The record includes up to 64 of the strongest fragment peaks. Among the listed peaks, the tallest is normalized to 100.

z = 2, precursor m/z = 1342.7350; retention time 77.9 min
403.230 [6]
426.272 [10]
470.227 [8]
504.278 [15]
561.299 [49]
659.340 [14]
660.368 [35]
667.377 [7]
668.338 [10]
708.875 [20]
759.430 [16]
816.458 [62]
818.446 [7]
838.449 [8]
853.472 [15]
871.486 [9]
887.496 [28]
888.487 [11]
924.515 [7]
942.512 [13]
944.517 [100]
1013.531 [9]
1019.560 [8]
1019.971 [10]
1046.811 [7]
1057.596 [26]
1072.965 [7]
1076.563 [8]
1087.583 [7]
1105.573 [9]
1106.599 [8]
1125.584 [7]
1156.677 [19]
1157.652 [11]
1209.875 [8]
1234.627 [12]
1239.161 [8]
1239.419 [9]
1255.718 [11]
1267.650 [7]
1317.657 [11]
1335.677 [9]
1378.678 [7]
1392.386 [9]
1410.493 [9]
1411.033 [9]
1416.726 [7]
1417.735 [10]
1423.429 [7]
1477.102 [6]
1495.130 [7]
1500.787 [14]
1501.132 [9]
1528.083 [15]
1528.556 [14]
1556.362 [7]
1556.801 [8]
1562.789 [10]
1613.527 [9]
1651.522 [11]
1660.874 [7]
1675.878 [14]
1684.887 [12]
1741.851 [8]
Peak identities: 426.272: b5, 667.377: b8-H2O, 853.472: b10-H2O, 871.486: b10, 924.515: b11-H2O, 942.512: b11, 1087.583: b12-H2O, 1105.573: b12, 1234.627: b13, 1317.657: b14-H2O, 1335.677: b14, 1416.726: b15-H2O, 1417.735: b15-H2O iso1, 1562.789: b16, 1675.878: b17
Matches:
* ALLGAGTTSVAYETVQLPDGSLPLLTP, highly likely
Calculated mass: 2683.4320 Da
Precursor error: +8.7 ppm
Matched intensity: 17%
Bonds covered: 8 of 26
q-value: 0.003

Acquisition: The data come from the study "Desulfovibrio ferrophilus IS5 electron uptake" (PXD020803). The analysed material came from Desulfovibrio ferrophilus. Sample conditions: strain: IS5; material: whole cells. The sample was digested using trypsin. Instrument = Q Exactive HF.